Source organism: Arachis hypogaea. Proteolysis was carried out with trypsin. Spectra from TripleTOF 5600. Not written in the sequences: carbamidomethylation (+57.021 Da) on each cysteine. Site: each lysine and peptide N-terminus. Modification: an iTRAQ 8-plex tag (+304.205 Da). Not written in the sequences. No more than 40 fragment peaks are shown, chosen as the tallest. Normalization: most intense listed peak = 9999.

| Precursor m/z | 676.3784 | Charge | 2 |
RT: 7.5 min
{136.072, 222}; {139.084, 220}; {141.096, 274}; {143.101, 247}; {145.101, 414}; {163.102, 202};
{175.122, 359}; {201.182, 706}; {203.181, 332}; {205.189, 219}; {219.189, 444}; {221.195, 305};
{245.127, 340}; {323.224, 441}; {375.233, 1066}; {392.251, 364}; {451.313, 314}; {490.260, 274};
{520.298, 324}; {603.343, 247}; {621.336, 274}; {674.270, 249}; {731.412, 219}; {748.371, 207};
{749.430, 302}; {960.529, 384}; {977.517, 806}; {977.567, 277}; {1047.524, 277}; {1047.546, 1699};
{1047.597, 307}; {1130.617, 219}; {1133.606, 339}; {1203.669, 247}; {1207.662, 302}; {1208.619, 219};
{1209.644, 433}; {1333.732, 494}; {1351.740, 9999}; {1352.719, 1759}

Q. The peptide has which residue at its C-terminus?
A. Arginine [R].

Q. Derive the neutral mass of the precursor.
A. The m/z less the proton mass (1.00728), all multiplied by 2, is 1350.742 Da.

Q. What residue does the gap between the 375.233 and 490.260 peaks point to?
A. A gap of 115.027 fits aspartate (D), residue mass 115.027.

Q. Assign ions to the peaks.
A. {"175.12": "y1+ +R", "375.23": "y3+ +IS", "490.26": "y4+ +D", "603.34": "y5+ +I", "731.41": "y6+ +Q", "960.53": "y8+ +TQ", "392.25": "b1+ +S", "977.52": "b6+", "245.13": "y2-NH3+"}

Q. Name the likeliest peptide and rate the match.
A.
* STQQIDISR (99%)

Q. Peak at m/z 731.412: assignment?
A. Ion y6+ is the peak at m/z 731.412: the last 6 residues (QIDISR), charge 1+.